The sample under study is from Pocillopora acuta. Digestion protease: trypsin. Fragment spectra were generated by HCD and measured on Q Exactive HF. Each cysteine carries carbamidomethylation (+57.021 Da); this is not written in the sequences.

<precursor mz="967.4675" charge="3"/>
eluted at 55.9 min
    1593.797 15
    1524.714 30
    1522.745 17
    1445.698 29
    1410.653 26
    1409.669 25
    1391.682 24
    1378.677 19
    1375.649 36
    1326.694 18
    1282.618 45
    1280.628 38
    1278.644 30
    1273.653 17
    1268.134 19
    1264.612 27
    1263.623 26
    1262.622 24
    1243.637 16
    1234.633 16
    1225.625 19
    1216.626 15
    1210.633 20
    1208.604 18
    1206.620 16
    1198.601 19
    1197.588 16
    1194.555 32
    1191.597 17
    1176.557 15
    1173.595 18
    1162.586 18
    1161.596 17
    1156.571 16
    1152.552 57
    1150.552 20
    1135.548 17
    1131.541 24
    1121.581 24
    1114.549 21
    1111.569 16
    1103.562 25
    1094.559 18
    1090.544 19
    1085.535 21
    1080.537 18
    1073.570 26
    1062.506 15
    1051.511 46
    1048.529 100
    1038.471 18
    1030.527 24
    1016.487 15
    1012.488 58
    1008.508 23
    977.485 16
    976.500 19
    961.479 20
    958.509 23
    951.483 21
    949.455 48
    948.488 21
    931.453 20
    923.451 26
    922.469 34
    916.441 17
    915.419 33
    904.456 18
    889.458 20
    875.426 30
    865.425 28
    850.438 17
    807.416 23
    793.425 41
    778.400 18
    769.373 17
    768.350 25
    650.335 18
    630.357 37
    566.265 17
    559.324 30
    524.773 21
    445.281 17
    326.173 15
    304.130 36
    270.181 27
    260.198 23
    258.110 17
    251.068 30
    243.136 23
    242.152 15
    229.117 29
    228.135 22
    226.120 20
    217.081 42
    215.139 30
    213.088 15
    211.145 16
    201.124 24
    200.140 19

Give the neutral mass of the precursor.
The m/z less the proton mass (1.00728), all multiplied by 3, is 2899.381 Da.

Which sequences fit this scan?
GVLACLDGYMNIALEQTEEYANGQLK
Confidence: 99%

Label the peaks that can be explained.
260.198 [y2]; 270.181 [b3]; 445.281 [y4]; 559.324 [y5]; 630.357 [y6]; 793.425 [y7]; 904.456 [y8-H2O]; 922.469 [y8]; 931.453 [b9-H2O]; 949.455 [b9]; 961.479 [prec-H2O³⁺]; 976.500 [y17²⁺]; 1051.511 [y9]; 1135.548 [y10-NH3]; 1152.552 [y10]; 1191.597 [y21-H2O²⁺]; 1194.555 [b11]; 1262.622 [y11-H2O]; 1263.623 [y11-H2O M+1]; 1280.628 [y11]; 1378.677 [b13]; 1409.669 [y12]; 1522.745 [y13]; 1593.797 [y14]
Likely co-fragmented peptide: LGFTQADVGLALGTLYGNVFSQTTICR/3 at m/z 968.16, with 650.335 [y5]; 865.425 [y7]; 1012.488 [y8]; 1073.570 [b11]; 1111.569 [y9]; 1445.698 [y12]